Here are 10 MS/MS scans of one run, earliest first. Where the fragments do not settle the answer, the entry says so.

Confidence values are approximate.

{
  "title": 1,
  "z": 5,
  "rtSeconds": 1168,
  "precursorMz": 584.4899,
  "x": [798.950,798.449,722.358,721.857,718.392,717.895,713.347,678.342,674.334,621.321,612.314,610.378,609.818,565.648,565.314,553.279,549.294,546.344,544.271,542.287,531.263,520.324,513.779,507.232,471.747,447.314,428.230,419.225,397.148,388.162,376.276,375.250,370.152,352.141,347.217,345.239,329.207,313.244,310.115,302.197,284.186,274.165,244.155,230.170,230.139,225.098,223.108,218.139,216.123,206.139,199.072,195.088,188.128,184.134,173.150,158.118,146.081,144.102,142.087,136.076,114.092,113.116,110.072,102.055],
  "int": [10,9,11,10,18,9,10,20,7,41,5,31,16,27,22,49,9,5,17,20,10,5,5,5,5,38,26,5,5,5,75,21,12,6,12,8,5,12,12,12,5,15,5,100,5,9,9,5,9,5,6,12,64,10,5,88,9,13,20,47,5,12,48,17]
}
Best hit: YSHGDSTK(tmt)LEESNASSRDDYAK(tmt)
Confidence: 99%
Other contenders: none
Elemental formula: C117[13C]8H194N32[15N]2O46
Theoretical neutral mass: 2917.4096 Da
Bond coverage: 11 of 21
Measured neutral mass: 2917.413 Da
Fragment matches:
ion	m/z
whole tag	230.170
y1	376.276
b8^2	553.279
H immonium	110.072
Y immonium	136.076
y9^2	621.321
y2	447.314
y3	610.378
y7^2	542.287
y10^2	678.342
E immonium	102.055
b8-H2O^2	544.271
b9^2	609.818
int. HG	195.088
int. HGD	310.115
b3-H2O	370.152
y11^2+i	722.358
y11^2	721.857
y11-NH3^2	713.347
int. SH	225.098
a2	223.108
b10^2	674.334
y9-H2O^2	612.314
int. SHGD	397.148
b3	388.162
int. STK(tmt)	546.344

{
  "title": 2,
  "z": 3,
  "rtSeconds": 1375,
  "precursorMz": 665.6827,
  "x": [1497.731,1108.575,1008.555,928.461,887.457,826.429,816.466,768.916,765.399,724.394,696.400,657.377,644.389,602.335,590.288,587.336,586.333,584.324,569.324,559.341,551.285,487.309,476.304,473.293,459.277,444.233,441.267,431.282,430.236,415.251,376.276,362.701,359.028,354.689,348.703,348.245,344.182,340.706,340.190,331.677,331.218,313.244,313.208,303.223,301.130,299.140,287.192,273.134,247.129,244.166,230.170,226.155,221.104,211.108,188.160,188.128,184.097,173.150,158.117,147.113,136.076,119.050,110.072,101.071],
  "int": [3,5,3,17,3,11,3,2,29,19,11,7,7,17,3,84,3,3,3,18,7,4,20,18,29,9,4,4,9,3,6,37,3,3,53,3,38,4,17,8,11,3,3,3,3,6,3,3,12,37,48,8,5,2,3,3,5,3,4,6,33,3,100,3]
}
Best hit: (tmt)-TQQHYYEK(succ)DPK(tmt)
Confidence: 90%
Other contenders: none
Elemental formula: C84[13C]8H137N19[15N]2O28
Theoretical neutral mass: 1994.0151 Da
Bond coverage: 7 of 10
Measured neutral mass: 1994.026 Da
Fragment matches:
ion	m/z
H immonium	110.072
b3	587.336
whole tag	230.170
b4^2	362.701
Y immonium	136.076
b2	459.277
b4	724.394
a3	559.341
b1	331.218
a4	696.400
b5^2	444.233
y1	376.276
y6	1108.575
a2	431.282
b2-H2O	441.267
y4	816.466
b7^2	590.288
a1	303.223
int. HY-CO	273.134
b5	887.457
int. HY	301.130
Q immonium	101.071
b3-H2O	569.324

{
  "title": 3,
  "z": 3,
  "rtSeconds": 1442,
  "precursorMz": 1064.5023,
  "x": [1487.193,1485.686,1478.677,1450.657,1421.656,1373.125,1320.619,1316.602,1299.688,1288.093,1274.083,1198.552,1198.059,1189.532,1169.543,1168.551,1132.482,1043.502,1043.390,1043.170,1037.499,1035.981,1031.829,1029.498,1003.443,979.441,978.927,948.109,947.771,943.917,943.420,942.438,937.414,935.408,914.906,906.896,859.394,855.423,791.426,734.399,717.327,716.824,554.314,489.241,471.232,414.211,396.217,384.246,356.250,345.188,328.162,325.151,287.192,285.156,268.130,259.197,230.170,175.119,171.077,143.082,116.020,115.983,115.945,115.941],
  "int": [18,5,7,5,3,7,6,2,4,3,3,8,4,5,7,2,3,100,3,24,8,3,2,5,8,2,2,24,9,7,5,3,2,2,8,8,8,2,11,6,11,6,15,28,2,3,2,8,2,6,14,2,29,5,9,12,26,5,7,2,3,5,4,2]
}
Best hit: (tmt)-GPP(ox)GPM(ox)GPP(ox)GLAGPP(ox)GESGREGSP(ox)GAEGSP(ox)GR
Confidence: 35%
Other contenders: something unlisted, 65%
Measured neutral mass: 3190.485 Da
Fragment matches:
ion	m/z
b1	287.192
y5	489.241
whole tag	230.170
p-CH4SO^3	1043.170
b4	554.314
y3-NH3	328.162
a1	259.197
b7-CH4SO	791.426
y15^2+i	717.327
int. PP(ox)G	268.130
y11	1003.443
y9	859.394
b2	384.246
y19^2	914.906
y20^2+i	943.917
y15^2	716.824
b6-CH4SO	734.399
y3	345.188
y1	175.119
y20^2	943.420
b13-CH4SO	1299.688
y4-H2O	414.211
y12	1132.482
y21^2	978.927
y5-H2O	471.232
a2	356.250
b7	855.423
int. GPP(ox)G	325.151

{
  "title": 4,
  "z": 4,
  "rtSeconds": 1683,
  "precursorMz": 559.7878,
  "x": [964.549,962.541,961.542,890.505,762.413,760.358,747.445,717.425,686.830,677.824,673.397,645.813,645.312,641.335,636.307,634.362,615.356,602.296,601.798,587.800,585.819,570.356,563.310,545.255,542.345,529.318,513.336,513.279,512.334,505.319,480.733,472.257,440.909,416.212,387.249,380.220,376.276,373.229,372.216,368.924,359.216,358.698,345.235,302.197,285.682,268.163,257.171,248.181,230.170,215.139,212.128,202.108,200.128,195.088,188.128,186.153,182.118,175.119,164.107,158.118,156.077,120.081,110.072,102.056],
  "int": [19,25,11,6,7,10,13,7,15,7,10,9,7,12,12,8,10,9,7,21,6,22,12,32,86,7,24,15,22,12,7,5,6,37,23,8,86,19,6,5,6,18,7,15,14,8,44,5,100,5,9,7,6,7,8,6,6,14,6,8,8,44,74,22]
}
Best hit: no peptide assigned
Measured neutral mass: 2235.122 Da

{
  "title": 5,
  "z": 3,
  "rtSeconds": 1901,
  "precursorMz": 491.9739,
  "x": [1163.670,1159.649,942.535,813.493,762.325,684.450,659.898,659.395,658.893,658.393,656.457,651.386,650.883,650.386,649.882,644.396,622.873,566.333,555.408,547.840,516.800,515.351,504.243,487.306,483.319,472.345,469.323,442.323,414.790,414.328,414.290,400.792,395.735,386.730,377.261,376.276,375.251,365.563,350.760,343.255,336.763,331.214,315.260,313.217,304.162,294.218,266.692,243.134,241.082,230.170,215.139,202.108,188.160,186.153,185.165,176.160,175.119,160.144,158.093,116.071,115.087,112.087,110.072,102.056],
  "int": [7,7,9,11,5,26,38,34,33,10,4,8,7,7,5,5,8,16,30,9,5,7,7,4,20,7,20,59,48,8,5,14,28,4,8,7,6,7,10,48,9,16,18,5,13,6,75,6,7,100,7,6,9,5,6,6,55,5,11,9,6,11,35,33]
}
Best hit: (tmt)-LVLEEEK(tmt)R
Confidence: 99%
Other contenders: none
Elemental formula: C60[13C]8H118N14[15N]2O19
Theoretical neutral mass: 1472.8968 Da
Bond coverage: 7 of 7
Measured neutral mass: 1472.900 Da
Fragment matches:
ion	m/z
whole tag	230.170
y2^2	266.692
b2	442.323
y1	175.119
b1	343.255
E immonium	102.056
b3	555.408
y4^2	395.735
b4	684.450
a1	315.260
y3^2	331.214
y7^2	566.333
b5	813.493
R-NH3 immonium	112.087
y1-NH3	158.093
b6	942.535
a2	414.328
y2-NH3	515.351
int. LE-CO	215.139
int. LE	243.134
y6^2	516.800
y3-NH3	644.396
y4-H2O^2	386.730
a4	656.457
int. EK(tmt)	487.306

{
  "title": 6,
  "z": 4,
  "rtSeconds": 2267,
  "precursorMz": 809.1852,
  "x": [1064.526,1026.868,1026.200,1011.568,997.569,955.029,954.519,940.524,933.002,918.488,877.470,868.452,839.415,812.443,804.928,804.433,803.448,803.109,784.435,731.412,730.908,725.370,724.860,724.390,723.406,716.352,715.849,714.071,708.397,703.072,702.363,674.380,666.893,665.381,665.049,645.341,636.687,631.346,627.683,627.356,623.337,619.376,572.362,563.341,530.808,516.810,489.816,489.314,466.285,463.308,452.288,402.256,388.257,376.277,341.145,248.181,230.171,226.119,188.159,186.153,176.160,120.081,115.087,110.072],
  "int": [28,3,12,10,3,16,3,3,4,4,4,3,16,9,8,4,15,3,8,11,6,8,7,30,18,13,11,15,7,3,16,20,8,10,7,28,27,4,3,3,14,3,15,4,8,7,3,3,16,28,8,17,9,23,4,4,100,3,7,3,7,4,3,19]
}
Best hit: (tmt)-K(tmt)SEQENN(deam)NFK(tmt)LFPQDTC(cam)SK(tmt) at M+2
Confidence: 55%
Other contenders: (tmt)-K(tmt)SEQEN(deam)NNFK(tmt)LFPQDTC(cam)SK(tmt) at M+2, 25%; (tmt)-K(tmt)SEQENNN(deam)FK(tmt)LFPQDTC(cam)SK(tmt) at M+2, 10%
Measured neutral mass: 3232.712 Da (M+2 peak)
Fragment matches (first sequence):
ion	m/z
whole tag	230.171
y4	724.390
y7	1064.526
y2	463.308
b7^2	645.341
b10^3	636.687
y1	376.277
b11^3	674.380
b12^3	723.406
b3^2	402.256
b8^2	702.363
y5	839.415
b4^2	466.285
b10^2+i	955.029
y3	623.337
b5^2	530.808
p-NH3^4	804.433
F immonium	120.081
int. PQD	341.145
int. PQ	226.119
int. NFK(tmt)	619.376
b10^2	954.519

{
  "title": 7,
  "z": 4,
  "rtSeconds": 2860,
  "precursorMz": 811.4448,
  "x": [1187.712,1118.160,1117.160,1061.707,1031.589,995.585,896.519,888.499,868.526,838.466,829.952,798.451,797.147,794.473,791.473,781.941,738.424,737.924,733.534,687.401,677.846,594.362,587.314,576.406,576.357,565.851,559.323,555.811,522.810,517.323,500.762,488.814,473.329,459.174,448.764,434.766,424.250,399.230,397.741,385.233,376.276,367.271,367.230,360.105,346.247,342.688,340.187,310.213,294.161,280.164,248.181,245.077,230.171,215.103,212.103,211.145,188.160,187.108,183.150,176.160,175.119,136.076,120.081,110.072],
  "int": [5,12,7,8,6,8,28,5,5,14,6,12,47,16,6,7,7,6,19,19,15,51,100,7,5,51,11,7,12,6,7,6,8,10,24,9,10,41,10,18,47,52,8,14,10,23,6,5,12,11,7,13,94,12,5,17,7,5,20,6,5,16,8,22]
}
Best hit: (tmt)-HGYPLVVDEDIVNSTWGPGQDK(tmt)K(tmt) at M+1
Confidence: 99%
Other contenders: none
Elemental formula: C138[13C]12H232N33[15N]3O43
Theoretical neutral mass: 3240.7388 Da
Bond coverage: 18 of 22
Measured neutral mass: 3241.750 Da (M+1 peak)
Fragment matches:
ion	m/z
b3	587.314
whole tag	230.171
y2^2	367.271
y7^2	594.362
y6^2	565.851
y1	376.276
b5^2	399.230
b6	896.519
b6^2	448.764
b4^2	342.688
H immonium	110.072
int. PL-CO	183.150
y8^2	687.401
y2	733.534
int. PL	211.145
Y immonium	136.076
b10^2	677.846
y11^2	838.466
int. DED	360.105
int. DE	245.077
int. VD	215.103
b3^2	294.161
a3	559.323
b2	424.250
int. VDED	459.174
b7	995.585
b1	367.230
y9^2+i	738.424
b8^2	555.811
y5^2	517.323
y9^2	737.924
y4^2	488.814
y11-NH3^2	829.952
y7	1187.712
int. PLV	310.213
int. VD-CO	187.108
int. GPG	212.103
a6	868.526

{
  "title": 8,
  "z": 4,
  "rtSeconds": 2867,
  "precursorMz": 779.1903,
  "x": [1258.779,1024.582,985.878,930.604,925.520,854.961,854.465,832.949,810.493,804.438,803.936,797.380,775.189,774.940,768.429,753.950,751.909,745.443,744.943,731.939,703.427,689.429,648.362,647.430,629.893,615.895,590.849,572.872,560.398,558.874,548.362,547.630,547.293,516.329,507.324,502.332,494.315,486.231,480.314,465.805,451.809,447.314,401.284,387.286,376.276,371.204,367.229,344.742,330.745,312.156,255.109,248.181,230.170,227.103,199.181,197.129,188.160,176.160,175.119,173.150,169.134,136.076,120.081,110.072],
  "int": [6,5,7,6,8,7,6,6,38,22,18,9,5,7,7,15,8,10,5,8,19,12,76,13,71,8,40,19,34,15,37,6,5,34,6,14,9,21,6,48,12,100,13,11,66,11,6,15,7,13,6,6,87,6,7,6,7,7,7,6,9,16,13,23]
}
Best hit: (tmt)-TK(tmt)IETLNFTPVDDRVDYVTAK(tmt) at M+1
Confidence: 80%
Other contenders: (tmt)-TK(tmt)IETLNFTPVDDR(cit)VDYVTAK(tmt), 5%; something unlisted, 15%
Deamidation and a 13C precursor both add about 1 Da.
Measured neutral mass: 3112.732 Da (M+1 peak)
Fragment matches (first sequence):
ion	m/z
y2	447.314
whole tag	230.170
y9^2	648.362
b7^2	629.893
y1	376.276
b4^2	465.805
y8^2	590.849
y5	810.493
y3	548.362
b5^2	516.329
y12^2+i	804.438
int. VDDR	486.231
b6^2	572.872
b8^2	703.427
y12^2	803.936
Y immonium	136.076
b2^2	344.742
b9^2	753.950
F immonium	120.081
y4	647.430
int. PVD	312.156
b3^2	401.284
int. DRV	371.204
b9-NH3^2	745.443
int. PV-CO	169.134
y6	925.520
b16^3	768.429
y13^2+i	854.961
int. PV	197.129
b4	930.604
y13^2	854.465
b5-H2O^2	507.324
b7	1258.779
b9-H2O^2	744.943
y7	1024.582

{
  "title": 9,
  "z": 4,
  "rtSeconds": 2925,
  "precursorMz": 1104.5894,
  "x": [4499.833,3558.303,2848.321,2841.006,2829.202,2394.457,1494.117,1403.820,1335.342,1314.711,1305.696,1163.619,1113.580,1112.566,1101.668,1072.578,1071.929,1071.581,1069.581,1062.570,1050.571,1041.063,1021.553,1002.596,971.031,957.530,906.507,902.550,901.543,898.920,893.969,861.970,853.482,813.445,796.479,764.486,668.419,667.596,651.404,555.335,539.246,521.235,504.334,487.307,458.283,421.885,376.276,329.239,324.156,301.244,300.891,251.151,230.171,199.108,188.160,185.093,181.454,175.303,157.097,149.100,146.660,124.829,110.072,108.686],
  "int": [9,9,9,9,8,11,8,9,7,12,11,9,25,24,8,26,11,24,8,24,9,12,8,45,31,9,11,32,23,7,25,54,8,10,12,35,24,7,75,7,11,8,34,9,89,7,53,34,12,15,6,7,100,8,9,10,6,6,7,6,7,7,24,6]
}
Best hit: (tmt)-VEPLQGSGDGNGK(tmt)LETTPSITSPPENTM(ox)VTHLFQK(tmt) at M+2
Confidence: 55%
Other contenders: (tmt)-VEPLQGSGDGN(deam)GK(tmt)LETTPSITSPPENTM(ox)VTHLFQK(tmt) at M+1, 25%; (tmt)-VEPLQGSGDGNGK(tmt)LETTPSITSP(ox)PENTMVTHLFQK(tmt) at M+2, 10%; (tmt)-VEPLQGSGDGNGK(tmt)LETTPSITSPP(ox)ENTMVTHLFQK(tmt) at M+2, 10%
Measured neutral mass: 4414.328 Da (M+2 peak)
Fragment matches (first sequence):
ion	m/z
whole tag	230.171
b2	458.283
y3	651.404
y13-CH4SO^2	861.970
y1	376.276
y6	1002.596
y4	764.486
y2	504.334
b1	329.239
y5+i	902.550
y13^2	893.969
b4	668.419
H immonium	110.072
b17^2	1071.581
b17-H2O^2	1062.570
y5	901.543
a1	301.244
b5	796.479
int. PPE	324.156
int. PPENT	539.246
b22-NH3^2	1305.696
int. PS	185.093
b19^2	1163.619
y2-NH3	487.307
y7	1101.668
int. TP	199.108
int. PS-CO	157.097
b3	555.335
int. HL	251.151

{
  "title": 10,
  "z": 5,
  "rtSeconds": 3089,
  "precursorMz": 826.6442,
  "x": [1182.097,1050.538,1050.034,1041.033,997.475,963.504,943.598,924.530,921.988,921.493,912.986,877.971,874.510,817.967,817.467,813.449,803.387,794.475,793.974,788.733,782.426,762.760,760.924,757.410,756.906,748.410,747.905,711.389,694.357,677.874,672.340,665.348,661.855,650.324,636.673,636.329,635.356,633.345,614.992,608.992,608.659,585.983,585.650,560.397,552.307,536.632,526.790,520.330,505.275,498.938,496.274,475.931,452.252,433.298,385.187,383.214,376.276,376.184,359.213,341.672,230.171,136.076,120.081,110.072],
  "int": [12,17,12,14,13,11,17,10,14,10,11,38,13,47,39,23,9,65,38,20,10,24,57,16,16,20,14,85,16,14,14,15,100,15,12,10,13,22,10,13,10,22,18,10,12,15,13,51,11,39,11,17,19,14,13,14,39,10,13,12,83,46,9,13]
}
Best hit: (tmt)-EHGESLDK(tmt)ASIESTSSYTLLVVGNVNRFDSGK(tmt) at M+2
Confidence: 99%
Other contenders: none
Elemental formula: C171[13C]12H295N44[15N]3O60
Theoretical neutral mass: 4126.1791 Da
Bond coverage: 23 of 31
Measured neutral mass: 4128.185 Da (M+2 peak)
Fragment matches:
ion	m/z
y10^2	661.855
y11^2	711.389
whole tag	230.171
y12^2	760.924
y3	520.330
y13^2+i	817.967
Y immonium	136.076
y13^2	817.467
y1	376.276
b12^2	877.971
b11^2	813.449
b12^3+i	585.983
y9^2	633.345
b10-H2O^2+i	748.410
b8^3	452.252
b12^3	585.650
b9^3	475.931
b16-NH3^2	1050.538
b10^2+i	757.410
b10^2	756.906
b8^2	677.874
b13^2+i	921.988
y2	433.298
b10-H2O^2	747.905
y7^2	526.790
b1	359.213
y4	635.356
b5^2	385.187
H immonium	110.072
b7	997.475
b18-H2O^2	1182.097
b4^2	341.672
b16-H2O^2	1050.034
b2	496.274
b14-NH3^2	963.504
y5	782.426
y15^2	924.530
b13^2	921.493
b5-H2O^2	376.184
F immonium	120.081

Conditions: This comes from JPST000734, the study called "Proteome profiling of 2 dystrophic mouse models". The sample was prepared from Mus musculus. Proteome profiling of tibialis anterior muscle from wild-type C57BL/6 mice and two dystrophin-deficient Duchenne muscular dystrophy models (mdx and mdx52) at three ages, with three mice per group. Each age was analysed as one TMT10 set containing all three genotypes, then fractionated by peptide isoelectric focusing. Sample conditions: strain: C57BL/6 background; material: tibialis anterior muscle; health: mixed: healthy and Duchenne muscular dystrophy models; time: 16 weeks of age; multiplexed genotypes: wild type, mdx, mdx52 (3 mice each); fraction: IEF fraction 70. Enzymatic digestion was performed using trypsin. Fragmentation was carried out by HCD, with Q Exactive as the instrument.